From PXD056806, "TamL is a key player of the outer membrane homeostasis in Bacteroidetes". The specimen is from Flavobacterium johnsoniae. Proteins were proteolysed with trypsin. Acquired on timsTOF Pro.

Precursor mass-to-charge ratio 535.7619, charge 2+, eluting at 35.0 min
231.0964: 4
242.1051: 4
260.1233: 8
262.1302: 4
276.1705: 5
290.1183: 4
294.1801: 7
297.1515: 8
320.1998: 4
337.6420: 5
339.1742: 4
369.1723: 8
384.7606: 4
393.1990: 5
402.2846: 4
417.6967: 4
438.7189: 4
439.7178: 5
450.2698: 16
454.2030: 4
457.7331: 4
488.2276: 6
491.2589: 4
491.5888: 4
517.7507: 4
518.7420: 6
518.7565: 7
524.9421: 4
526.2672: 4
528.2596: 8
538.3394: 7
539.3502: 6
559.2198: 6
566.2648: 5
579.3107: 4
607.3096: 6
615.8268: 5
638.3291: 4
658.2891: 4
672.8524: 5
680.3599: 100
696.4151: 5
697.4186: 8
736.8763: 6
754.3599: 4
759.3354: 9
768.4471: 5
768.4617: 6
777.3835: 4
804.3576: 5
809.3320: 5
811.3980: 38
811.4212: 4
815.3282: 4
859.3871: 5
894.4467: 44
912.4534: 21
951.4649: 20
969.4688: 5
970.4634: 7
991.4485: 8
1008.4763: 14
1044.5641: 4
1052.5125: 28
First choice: TGTMTEGVFK - secure
Modifications: none | Elemental formula: C46H75N11O16S | Calculated mass: 1069.5114 Da | Precursor error: -2.0 ppm | Cleavages seen: 7 of 9 | Precursor neutral mass: 1069.509 Da
Assignments: y6 at 680.3599, y7 at 811.3980, y8 at 912.4534, y9-H2O at 951.4649, y4 at 450.2698, b8-H2O at 759.3354, b3 at 260.1233, y2 at 294.1801, y9 at 969.4688, y2-H2O at 276.1705, y5 at 579.3107, int(GTM) at 290.1183, int(TE) at 231.0964